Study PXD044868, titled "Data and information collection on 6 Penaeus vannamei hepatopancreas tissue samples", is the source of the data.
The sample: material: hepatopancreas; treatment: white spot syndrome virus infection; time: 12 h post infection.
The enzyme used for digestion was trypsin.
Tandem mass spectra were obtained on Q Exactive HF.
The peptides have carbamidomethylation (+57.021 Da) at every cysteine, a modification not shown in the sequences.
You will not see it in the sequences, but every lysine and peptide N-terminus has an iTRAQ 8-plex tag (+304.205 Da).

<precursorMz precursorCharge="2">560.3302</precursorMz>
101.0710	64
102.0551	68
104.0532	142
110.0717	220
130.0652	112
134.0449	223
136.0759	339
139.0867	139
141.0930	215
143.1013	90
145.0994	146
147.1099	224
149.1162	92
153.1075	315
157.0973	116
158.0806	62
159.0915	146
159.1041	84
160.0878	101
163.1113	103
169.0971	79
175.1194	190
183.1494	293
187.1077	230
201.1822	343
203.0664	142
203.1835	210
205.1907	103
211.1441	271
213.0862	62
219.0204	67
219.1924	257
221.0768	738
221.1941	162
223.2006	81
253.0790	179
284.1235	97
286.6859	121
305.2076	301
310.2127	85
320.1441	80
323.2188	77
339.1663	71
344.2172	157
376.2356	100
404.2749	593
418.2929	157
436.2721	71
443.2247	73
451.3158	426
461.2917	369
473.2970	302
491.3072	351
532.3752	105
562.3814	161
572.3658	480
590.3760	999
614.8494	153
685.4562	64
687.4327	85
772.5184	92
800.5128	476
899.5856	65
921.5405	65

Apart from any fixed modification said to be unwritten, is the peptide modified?
No, none to report.

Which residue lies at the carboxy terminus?
Aspartate, symbol D.

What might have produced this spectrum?
#1 VSVPIVSD 99%

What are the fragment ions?
134.04: y_1 | 221.08: y_2 | 320.14: y_3 | 404.27: b_1 | 491.31: b_2 | 590.38: b_3 | 687.43: b_4 | 800.51: b_5 | 899.59: b_6 | 203.07: y_2-H2O | 473.30: b_2-H2O | 572.37: b_3-H2O | 562.38: a_3 | 772.52: a_5 | 310.21: int. VPI